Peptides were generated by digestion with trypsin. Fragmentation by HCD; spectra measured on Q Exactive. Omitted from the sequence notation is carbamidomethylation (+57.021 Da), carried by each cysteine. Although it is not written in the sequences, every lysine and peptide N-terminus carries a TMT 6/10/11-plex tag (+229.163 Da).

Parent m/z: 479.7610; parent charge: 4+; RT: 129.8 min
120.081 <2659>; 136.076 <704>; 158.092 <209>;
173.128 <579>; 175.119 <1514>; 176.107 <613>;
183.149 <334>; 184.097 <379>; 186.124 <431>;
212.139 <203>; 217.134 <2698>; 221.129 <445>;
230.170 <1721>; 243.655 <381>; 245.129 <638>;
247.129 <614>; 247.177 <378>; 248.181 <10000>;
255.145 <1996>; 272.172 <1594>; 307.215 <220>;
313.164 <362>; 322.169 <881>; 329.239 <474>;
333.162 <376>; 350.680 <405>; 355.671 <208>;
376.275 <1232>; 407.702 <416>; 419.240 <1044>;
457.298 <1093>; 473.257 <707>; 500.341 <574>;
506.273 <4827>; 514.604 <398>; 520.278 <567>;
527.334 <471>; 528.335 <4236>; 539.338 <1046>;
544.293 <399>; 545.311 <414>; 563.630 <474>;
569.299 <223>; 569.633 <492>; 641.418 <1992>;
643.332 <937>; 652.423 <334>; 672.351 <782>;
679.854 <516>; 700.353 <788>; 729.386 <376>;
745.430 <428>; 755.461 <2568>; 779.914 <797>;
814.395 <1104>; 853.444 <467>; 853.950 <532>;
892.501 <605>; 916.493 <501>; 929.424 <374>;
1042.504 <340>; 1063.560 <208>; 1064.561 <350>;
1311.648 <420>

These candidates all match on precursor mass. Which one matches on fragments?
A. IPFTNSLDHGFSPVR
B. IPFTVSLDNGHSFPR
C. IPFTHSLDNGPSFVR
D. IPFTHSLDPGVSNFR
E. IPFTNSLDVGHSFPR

Option B: IPFTVSLDNGHSFPR.

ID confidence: very high, 99%
Annotated peaks: 120.081 -> imm. F | 158.092 -> y1-NH3 | 175.119 -> y1 | 230.170 -> cleaved tag | 245.129 -> y4-NH3²⁺ | 255.145 -> y2-NH3 | 272.172 -> y2 | 313.164 -> y5-H2O²⁺ | 322.169 -> y5²⁺ | 350.680 -> y6²⁺ | 407.702 -> y7²⁺ | 419.240 -> y3 | 506.273 -> y4 | 643.332 -> y5 | 700.353 -> y6 | 814.395 -> y7 | 929.424 -> y8 | 1042.504 -> y9 | 1311.648 -> y12-H2O